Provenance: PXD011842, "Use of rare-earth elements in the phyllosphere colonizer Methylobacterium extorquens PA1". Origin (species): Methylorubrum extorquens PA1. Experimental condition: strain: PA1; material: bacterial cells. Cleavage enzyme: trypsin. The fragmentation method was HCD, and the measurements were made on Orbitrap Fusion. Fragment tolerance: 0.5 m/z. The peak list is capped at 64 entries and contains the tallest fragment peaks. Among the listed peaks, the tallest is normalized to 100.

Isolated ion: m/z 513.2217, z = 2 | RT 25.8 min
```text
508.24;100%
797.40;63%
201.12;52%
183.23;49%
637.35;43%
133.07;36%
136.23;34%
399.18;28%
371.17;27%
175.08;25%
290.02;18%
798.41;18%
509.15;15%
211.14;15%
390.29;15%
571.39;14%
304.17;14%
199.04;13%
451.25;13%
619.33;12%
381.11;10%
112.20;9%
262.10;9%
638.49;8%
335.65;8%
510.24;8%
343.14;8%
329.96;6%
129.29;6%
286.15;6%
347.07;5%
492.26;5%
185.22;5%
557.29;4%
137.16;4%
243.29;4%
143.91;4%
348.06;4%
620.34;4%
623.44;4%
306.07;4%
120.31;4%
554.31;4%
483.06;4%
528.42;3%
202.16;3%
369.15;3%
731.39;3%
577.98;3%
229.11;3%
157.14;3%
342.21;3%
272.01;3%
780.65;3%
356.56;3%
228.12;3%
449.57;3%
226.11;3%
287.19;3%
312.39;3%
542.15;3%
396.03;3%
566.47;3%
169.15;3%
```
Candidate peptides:
1. EVC[+57.0215]EGFER (confident, 99%)
Error: +0.4 ppm | Share of listed intensity explained: 58% | Bonds covered: 6 of 7 | Observed mass: 1024.429 Da | Order taken from the database: E1-V2
Labelled peaks:
157.14,y1-H2O
175.08,y1
201.12,a2
211.14,b2-H2O
229.11,b2
286.15,y2-H2O
304.17,y2
371.17,b3-H2O
390.29,y6-H2O++
399.18,y6++
451.25,y3
508.24,y4
509.15,y4 M+1
557.29,b5-H2O
619.33,y5-H2O
637.35,y5
638.49,y5 M+1
797.40,y6
798.41,y6 M+1